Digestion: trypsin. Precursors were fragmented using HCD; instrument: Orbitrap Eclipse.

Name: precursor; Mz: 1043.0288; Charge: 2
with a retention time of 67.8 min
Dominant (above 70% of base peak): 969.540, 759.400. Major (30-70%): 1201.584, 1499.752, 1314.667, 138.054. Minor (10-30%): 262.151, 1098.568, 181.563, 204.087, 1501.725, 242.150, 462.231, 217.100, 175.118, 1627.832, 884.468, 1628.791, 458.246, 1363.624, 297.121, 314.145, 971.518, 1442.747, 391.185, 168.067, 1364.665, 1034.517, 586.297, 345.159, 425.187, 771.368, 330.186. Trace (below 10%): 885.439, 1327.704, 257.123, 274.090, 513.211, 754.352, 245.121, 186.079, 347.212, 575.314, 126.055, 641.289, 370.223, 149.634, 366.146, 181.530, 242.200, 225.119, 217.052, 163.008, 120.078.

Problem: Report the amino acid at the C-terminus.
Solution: It is arginine (R).

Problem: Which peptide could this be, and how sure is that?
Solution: LCLQQGQLCEPLPSLAESR
Certainty: very strong

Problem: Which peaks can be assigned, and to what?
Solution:
969.540  y9
759.400  y7
1201.584  y11
1499.752  y14
1314.667  y12
262.151  y2
1098.568  y10
242.150  internal LQ
462.231  y4
217.100  b2
175.118  y1
1627.832  y15
884.468  b8
458.246  b4
314.145  internal QQG
1442.747  y13
1034.517  precursor-17^2
586.297  b5
345.159  internal CLQ
771.368  b7
330.186  b3
257.123  internal QQ
754.352  b7-17
245.121  y2-17
575.314  y5

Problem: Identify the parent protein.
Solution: Nicotinate phosphoribosyltransferase (NAPRT, Q6XQN6), residues 476 to 494.